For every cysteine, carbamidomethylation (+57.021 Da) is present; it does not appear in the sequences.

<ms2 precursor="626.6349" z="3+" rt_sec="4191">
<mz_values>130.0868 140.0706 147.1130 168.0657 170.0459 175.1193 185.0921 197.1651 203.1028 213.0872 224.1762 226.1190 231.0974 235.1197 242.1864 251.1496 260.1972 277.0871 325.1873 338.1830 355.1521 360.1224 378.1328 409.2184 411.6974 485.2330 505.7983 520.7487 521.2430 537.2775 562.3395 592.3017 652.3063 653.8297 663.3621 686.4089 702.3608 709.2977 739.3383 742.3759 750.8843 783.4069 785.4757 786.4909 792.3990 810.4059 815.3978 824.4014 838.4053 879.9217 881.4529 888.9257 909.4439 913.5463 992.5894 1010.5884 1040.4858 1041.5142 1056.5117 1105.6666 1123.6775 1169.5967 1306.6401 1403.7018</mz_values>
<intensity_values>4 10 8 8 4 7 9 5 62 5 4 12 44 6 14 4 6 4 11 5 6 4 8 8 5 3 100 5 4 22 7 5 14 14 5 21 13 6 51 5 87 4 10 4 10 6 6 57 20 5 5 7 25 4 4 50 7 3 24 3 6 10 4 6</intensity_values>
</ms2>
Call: TEM[Oxidation]PPHLFAVSDQAYR, probability 99%
Modified residues: oxidation on M3
Calculated monoisotopic mass: 1876.8778 Da
Mass error: +2.7 ppm
Intensity explained: 63%
Bonds covered: 15 of 15
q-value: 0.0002
From protein: Unc-54 (WBGene00117763, A0A2A6B7G8)
Location: 147-162
Neutral mass: 1876.883 Da
Order not fixed by the main ion series: none
Peak assignments: {"175.1193": "y1", "338.1830": "y2", "409.2184": "y3", "537.2775": "y4", "652.3063": "y5", "739.3383": "y6", "838.4053": "y7", "909.4439": "y8", "1056.5117": "y9", "1169.5967": "y10", "653.8297": "y11++", "1403.7018": "y12", "702.3608": "y12++", "750.8843": "y13++", "824.4014": "y14++", "888.9257": "y15++", "231.0974": "b2", "378.1328": "b3", "709.2977": "b6", "355.1521": "b6++", "411.6974": "b7++", "485.2330": "b8++", "1040.4858": "b9", "520.7487": "b9++", "742.3759": "y13-NH3++", "792.3990": "y14-CH4SO++", "815.3978": "y14-H2O++", "879.9217": "y15-H2O++", "213.0872": "b2-H2O", "360.1224": "b3-H2O", "203.1028": "a2", "235.1197": "int(PH)", "251.1496": "int(HL)", "277.0871": "int(EM[Oxidation])", "663.3621": "int(PPHLFA)"}

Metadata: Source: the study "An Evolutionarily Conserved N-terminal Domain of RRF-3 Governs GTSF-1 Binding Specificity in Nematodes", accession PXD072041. Species listed for the study: Caenorhabditis briggsae and Pristionchus pacificus. Experimental condition: material: whole animals (gravid adults); genotype: wild type; treatment: IgG control (rabbit IgG); time: adult; extract: immunoprecipitation. Proteolytic enzyme: trypsin. The peptide ions were fragmented by HCD; the mass spectrometer was Q Exactive Plus.